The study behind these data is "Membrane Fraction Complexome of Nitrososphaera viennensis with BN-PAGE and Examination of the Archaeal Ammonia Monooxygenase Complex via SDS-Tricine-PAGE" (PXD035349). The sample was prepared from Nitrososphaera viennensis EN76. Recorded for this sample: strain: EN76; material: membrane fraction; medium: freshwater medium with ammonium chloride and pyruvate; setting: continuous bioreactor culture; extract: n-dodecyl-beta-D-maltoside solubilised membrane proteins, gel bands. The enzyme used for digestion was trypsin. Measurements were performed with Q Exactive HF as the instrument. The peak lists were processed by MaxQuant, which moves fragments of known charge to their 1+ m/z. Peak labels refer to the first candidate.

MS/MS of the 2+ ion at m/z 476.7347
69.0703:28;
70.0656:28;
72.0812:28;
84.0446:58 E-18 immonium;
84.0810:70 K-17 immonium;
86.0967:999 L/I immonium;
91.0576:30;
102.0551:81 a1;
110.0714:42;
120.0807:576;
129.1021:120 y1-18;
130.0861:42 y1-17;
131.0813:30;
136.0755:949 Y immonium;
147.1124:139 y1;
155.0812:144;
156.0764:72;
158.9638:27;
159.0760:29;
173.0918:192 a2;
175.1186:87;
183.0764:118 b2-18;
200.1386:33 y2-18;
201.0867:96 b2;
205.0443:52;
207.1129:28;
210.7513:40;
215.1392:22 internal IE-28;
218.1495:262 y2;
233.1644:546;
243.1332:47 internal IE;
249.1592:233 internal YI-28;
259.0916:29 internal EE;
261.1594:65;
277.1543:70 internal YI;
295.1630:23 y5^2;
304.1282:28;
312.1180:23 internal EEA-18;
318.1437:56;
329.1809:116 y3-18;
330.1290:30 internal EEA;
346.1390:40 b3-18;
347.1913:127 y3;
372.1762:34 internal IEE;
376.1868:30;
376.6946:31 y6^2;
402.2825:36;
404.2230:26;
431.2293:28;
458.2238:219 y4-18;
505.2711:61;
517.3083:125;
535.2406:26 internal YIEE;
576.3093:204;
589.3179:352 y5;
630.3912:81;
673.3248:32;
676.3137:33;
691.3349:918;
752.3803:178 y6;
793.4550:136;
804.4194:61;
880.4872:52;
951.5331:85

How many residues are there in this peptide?
The peptide is 8 residues long.

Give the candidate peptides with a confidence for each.
EAYIEEAK (near certain)

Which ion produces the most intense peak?
The m/z 86.0967 peak is L/I immonium, meaning the immonium ion of leucine or isoleucine.

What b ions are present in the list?
b2.

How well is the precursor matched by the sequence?
Taking 476.7347 as the calculated m/z, the error equals -0.1 ppm.